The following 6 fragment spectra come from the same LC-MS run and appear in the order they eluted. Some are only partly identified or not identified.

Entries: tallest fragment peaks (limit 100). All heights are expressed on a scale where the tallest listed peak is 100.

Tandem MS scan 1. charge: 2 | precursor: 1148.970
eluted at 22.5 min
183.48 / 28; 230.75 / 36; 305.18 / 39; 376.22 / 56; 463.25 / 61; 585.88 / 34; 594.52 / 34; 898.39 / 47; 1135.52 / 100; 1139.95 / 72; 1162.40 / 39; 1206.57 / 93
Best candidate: EDAGEYEC(cam)HASNSQGQASASAK
P(correct): 90%
Also possible: nothing close
Molecular formula: C90H137N29O40S | Share of listed intensity explained: 79% | Stretches of unproven order: E1-E5, Y6-H9, S11-A17, S20-K22
Fragment ions: [(305.18, "y3"), (376.22, "y4"), (463.25, "y5"), (898.39, "y17 2+"), (1135.52, "y12"), (1139.95, "prec-H2O 2+"), (1162.40, "b10"), (1206.57, "y13")]

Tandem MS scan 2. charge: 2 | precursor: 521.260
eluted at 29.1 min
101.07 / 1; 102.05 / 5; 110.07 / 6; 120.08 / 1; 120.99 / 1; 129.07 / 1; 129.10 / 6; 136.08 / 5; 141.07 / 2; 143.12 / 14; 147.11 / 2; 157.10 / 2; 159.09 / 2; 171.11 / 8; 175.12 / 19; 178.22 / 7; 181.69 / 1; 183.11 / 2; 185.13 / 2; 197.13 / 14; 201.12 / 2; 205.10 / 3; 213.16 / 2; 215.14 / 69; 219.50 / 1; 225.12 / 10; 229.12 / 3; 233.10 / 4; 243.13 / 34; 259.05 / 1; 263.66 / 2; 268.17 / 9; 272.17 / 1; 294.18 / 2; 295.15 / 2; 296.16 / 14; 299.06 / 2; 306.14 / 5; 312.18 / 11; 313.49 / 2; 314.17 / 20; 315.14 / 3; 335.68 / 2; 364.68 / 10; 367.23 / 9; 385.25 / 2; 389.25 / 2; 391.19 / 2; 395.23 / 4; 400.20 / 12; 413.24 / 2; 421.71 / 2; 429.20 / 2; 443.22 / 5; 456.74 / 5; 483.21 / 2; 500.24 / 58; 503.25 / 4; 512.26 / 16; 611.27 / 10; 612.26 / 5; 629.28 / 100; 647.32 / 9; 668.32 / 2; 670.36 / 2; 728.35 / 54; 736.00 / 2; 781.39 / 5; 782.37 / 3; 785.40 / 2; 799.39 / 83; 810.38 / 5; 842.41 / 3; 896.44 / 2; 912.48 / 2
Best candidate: ELAVEGMHR
P(correct): 99%
Also possible: nothing close
Molecular formula: C43H72N14O14S | Share of listed intensity explained: 82% | Stretches of unproven order: none
Fragment ions: [(102.05, "a1"), (110.07, "imm. H"), (143.12, "internal AV-CO"), (171.11, "internal AV"), (175.12, "y1"), (185.13, "internal LA"), (201.12, "internal VE-CO"), (215.14, "a2"), (225.12, "b2-H2O"), (229.12, "internal VE"), (243.13, "b2"), (295.15, "y2-NH3"), (296.16, "b3-H2O"), (306.14, "y5-H2O 2+"), (312.18, "y2"), (314.17, "b3"), (315.14, "y5 2+"), (364.68, "y6 2+"), (385.25, "a4"), (391.19, "y7-H2O 2+"), (395.23, "b4-H2O"), (400.20, "y7 2+"), (413.24, "b4"), (443.22, "y3"), (456.74, "y8 2+"), (483.21, "y4-NH3"), (500.24, "y4"), (512.26, "prec-H2O 2+"), (611.27, "y5-H2O"), (612.26, "y5-NH3"), (629.28, "y5"), (728.35, "y6"), (799.39, "y7"), (912.48, "y8")]

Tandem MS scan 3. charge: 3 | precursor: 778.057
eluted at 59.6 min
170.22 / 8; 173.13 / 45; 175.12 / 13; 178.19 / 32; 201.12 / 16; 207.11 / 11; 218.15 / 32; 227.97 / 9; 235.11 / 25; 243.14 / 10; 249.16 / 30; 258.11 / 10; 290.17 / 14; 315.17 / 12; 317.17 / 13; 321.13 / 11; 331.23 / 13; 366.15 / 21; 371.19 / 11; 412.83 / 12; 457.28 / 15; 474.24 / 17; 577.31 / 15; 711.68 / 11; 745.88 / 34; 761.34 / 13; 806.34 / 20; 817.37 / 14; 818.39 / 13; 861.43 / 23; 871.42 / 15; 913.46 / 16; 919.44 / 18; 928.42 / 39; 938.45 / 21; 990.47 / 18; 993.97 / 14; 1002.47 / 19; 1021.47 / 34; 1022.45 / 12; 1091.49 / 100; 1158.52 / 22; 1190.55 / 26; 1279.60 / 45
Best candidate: SLKQEIVTQFHC(cam)SAAEGDIAK
P(correct): 90%
Also possible: nothing close
Molecular formula: C100H162N28O34S | Share of listed intensity explained: 33% | Stretches of unproven order: S1-L2, E5-I6, V7-F10, S13-D18, A20-K21
Fragment ions: [(173.13, "a2"), (201.12, "b2"), (218.15, "y2"), (243.14, "y5-H2O 2+"), (258.11, "internal AEG"), (331.23, "y3"), (371.19, "internal QEI"), (457.28, "b4"), (817.37, "y15 2+"), (861.43, "y9"), (938.45, "y17 2+"), (993.97, "y18-NH3 2+"), (1002.47, "y18 2+"), (1021.47, "y10"), (1158.52, "y11")]

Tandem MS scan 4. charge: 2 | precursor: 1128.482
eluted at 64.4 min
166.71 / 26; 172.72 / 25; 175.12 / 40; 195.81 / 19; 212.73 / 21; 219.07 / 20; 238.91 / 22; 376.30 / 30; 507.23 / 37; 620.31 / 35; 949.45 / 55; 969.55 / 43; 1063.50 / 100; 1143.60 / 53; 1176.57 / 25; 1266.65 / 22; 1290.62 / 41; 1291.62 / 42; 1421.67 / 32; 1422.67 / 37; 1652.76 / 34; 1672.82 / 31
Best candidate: EGIC(cam)GSC(cam)AMNINGGNTLAC(cam)TR
P(correct): 90%
Also possible: nothing close
Molecular formula: C86H146N30O33S4 | Share of listed intensity explained: 60% | Stretches of unproven order: E1-S6, C7-A8, G13-T16, A18-T20
Fragment ions: [(175.12, "y1"), (507.23, "y4"), (620.31, "y5"), (949.45, "y9"), (1063.50, "y10"), (1176.57, "y11"), (1290.62, "y12"), (1291.62, "y12 13C"), (1421.67, "y13"), (1422.67, "y13 13C"), (1652.76, "y15")]

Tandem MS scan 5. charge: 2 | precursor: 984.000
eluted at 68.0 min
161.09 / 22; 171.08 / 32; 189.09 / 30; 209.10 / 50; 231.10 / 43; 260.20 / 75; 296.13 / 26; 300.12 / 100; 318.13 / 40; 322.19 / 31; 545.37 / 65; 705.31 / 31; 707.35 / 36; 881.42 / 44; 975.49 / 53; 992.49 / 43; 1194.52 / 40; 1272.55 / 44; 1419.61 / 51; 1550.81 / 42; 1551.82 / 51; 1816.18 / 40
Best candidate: STEVANGYKEDIDTALLK
P(correct): 90%
Also possible: nothing close
Molecular formula: C85H139N21O32 | Share of listed intensity explained: 60% | Stretches of unproven order: S1-T2, A5-D11, I12-D13, T14-L16, L17-K18
Fragment ions: [(161.09, "a2"), (171.08, "b2-H2O"), (189.09, "b2"), (231.10, "internal TE"), (260.20, "y2"), (300.12, "b3-H2O"), (318.13, "b3"), (545.37, "y5"), (975.49, "prec-NH3 2+"), (1194.52, "b11"), (1550.81, "y14"), (1551.82, "y14 13C")]

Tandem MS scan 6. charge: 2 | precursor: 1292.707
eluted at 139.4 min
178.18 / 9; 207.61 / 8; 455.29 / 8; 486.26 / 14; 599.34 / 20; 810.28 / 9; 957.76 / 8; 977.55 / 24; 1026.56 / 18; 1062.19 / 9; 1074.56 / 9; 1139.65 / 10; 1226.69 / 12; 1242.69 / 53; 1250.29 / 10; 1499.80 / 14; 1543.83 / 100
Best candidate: ADSVLIIETVPGFPPAPPAPGAAQIR
P(correct): 60%
Also possible: nothing close
Fragment ions: [(486.26, "b5"), (599.34, "b6"), (977.55, "y10"), (1242.69, "y13"), (1543.83, "y16")]

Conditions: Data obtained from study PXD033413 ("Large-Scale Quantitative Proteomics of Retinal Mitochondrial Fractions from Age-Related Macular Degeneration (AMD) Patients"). The biological source of the sample is Homo sapiens. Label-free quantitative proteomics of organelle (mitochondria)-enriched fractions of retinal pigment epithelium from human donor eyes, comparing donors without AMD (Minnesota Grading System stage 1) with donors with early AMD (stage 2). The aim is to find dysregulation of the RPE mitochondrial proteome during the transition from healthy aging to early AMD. Conditions of this sample: material: retinal pigment epithelium, organelle-enriched fraction; clinical group: early AMD (Minnesota Grading System stage 2). Protein cleavage by trypsin. Analysis was carried out on Orbitrap Fusion Lumos.